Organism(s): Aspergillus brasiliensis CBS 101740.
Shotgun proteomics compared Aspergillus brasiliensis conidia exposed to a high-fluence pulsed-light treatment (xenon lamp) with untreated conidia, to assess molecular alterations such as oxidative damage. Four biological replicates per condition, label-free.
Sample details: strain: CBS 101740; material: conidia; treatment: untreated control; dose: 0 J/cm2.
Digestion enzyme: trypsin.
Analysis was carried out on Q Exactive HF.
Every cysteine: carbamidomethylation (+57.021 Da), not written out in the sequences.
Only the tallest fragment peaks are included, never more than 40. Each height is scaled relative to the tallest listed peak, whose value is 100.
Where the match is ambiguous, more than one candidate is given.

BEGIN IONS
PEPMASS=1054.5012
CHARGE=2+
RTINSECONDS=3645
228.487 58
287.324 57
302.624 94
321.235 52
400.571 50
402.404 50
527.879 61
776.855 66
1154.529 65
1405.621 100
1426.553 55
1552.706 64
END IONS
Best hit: IEIEAFHNGEDFSETLTR
Confidence: 60%
Ions assigned: y13++ at 776.855; y10+ at 1154.529; y12+ at 1405.621; y13+ at 1552.706